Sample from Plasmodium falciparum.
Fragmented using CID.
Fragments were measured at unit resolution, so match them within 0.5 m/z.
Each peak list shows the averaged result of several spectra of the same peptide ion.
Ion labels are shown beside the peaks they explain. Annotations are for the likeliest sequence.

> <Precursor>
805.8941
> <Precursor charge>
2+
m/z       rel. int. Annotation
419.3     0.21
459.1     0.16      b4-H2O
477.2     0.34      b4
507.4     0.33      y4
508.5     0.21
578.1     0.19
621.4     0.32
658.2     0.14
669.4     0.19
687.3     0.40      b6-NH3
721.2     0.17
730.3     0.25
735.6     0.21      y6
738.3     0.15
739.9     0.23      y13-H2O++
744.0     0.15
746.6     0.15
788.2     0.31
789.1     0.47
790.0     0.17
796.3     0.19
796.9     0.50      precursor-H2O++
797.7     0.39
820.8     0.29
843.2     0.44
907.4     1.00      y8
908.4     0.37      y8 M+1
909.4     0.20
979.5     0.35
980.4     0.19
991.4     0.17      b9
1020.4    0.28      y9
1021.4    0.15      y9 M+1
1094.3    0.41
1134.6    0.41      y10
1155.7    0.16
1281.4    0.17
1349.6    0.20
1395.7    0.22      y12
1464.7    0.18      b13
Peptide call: NTNFNLGDDINFVK 99%
Chemical formula: C71H107N19O24
Theoretical neutral mass: 1609.7736 Da
Bonds covered: 8 of 13
Order not fixed by the main ion series: N1-T2, N3-F4, G7-D8, N11-V13